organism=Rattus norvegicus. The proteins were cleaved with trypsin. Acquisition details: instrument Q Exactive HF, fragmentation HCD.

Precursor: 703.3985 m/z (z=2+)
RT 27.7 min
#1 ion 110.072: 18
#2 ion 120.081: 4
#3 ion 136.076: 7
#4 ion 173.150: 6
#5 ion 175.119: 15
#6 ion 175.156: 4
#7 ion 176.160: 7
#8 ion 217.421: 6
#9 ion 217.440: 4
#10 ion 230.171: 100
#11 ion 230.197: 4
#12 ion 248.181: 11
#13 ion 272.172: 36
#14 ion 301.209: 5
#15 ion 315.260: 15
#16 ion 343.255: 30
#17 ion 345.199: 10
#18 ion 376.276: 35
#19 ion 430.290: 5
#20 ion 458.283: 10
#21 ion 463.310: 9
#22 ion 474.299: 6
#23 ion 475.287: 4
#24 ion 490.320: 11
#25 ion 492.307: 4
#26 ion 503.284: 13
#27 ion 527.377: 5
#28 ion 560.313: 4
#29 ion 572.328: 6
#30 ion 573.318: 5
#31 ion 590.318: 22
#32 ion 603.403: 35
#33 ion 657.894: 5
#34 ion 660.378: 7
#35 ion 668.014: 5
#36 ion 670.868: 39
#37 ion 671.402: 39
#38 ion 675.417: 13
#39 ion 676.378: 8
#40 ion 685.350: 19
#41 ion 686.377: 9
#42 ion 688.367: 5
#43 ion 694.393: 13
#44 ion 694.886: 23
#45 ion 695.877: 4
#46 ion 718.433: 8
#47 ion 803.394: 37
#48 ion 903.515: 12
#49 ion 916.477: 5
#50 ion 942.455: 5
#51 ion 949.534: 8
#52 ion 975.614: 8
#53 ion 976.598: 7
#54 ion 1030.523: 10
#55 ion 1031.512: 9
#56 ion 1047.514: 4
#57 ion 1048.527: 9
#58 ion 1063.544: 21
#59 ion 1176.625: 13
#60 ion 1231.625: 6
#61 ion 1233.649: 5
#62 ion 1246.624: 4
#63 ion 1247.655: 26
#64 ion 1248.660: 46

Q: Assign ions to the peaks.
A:
y1 +K[+229.1629]: 376.276
y2 +N: 490.320
y3 +L: 603.403
y4 +D: 718.433
y6 +GQ: 903.515
y7 +C[+57.0215]: 1063.544
b1 +[+229.1629]-L: 343.255
b2 +C[+57.0215]: 503.284
b3 +G: 560.313
b4 +Q: 688.367
b5 +D: 803.394
b6 +L: 916.477
b7 +N: 1030.523
a1: 315.260
a2: 475.287
prec-18^2: 694.393
prec-17^2: 694.886
intact tag: 230.171

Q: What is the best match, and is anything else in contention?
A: [+229.1629]-LC[+57.0215]GQDLNK[+229.1629]
P(correct): 99%

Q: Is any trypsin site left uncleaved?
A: Missed cleavages: none.

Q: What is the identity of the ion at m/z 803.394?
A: m/z 803.394 = b5; the first 5 residues (LCGQD), charge 1+.

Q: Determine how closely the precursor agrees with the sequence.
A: With a calculated m/z of 703.3973, the error comes to +1.7 ppm.